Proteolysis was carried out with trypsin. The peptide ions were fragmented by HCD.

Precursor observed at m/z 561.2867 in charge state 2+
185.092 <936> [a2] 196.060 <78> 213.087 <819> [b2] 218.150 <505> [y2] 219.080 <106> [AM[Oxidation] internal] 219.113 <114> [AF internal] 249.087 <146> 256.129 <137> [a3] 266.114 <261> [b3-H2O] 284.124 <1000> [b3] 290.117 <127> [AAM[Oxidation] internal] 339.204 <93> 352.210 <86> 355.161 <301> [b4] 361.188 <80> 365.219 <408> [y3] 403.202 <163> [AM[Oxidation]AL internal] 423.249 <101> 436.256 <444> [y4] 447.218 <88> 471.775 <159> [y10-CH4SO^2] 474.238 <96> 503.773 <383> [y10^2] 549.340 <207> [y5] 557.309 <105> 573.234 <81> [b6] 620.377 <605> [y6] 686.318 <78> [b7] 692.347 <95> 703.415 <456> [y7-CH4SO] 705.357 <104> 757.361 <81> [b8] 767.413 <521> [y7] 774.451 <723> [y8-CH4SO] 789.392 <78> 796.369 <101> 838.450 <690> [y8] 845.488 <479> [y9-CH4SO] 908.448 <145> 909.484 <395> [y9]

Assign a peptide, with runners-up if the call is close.
DPAAM[Oxidation]ALAFAK
Certainty: confident